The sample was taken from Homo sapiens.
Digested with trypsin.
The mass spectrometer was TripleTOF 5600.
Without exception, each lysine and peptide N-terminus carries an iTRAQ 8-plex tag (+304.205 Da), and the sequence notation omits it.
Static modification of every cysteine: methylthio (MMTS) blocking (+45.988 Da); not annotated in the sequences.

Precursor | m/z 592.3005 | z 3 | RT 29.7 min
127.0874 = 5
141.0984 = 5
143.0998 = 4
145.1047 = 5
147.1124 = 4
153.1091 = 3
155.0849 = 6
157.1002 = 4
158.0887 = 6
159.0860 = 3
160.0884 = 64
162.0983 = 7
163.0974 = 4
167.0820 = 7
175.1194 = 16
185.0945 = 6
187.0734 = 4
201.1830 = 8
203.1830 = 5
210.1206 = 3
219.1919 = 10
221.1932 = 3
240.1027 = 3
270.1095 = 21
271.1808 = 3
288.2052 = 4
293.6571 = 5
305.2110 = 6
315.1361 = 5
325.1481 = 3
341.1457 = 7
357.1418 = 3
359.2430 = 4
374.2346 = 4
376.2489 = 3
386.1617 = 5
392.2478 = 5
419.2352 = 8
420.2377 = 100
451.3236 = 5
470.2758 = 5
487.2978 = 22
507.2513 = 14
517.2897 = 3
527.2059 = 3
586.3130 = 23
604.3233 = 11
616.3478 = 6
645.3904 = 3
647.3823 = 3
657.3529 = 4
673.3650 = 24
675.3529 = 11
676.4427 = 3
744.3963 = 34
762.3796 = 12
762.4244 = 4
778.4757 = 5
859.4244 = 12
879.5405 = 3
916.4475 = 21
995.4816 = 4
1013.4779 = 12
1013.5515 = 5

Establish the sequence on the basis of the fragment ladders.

From precursor m/z 592.3005 and charge 3+, the neutral mass comes to 1773.880 Da.

Beginning at water plus a proton (19.018), read the y ions from the C-terminus:
y1 175.1194: +156.1016 = R
y2 288.2052: +113.0858 = L/I
y3 359.2430: +71.0378 = A
y4 487.2978: +128.0548 = Q
y5 616.3478: +129.0500 = E
y6 673.3650: +57.0172 = G
y7 744.3963: +71.0313 = A
y8 859.4244: +115.0281 = D
y9 916.4475: +57.0231 = G
From the end of the y ladder to the whole peptide (MH+): 858.44 = residues left unassigned

For the b series, read from the N-terminus and start from a proton (1.007):
b1 420.2377: +419.2304 = D with the terminal +304.21
b2 517.2897: +97.0520 = P
b3 604.3233: +87.0336 = S
b4 675.3529: +71.0296 = A
b5 762.3796: +87.0267 = S

Between the cleavages of b 762.3796 and y 916.4475, by the precursor mass: 97.07 = P

Spectrum assigned to DPSASPGDAGEQAIR (calc. 1773.880 Da). Caveat: nothing in these steps tells L from I.

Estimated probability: 0.99
Identified fragments: y1 175.1194 | y2 288.2052 | y3 359.2430 | y4 487.2978 | y5 616.3478 | y6 673.3650 | y7 744.3963 | y8 859.4244 | y9 916.4475 | y10(2+) 507.2513 | b1 420.2377 | b2 517.2897 | b3 604.3233 | b4 675.3529 | b5 762.3796 | y2-NH3 271.1808 | y4-NH3 470.2758 | y10-H2O 995.4816 | b3-H2O 586.3130 | b4-H2O 657.3529 | b8-H2O 1013.4779 | a1 392.2478 | internal-PGD 270.1095 | internal-PGDA 341.1457 | internal-SPGD 357.1418 | internal-PGDAGE 527.2059 | cleaved tag 305.2110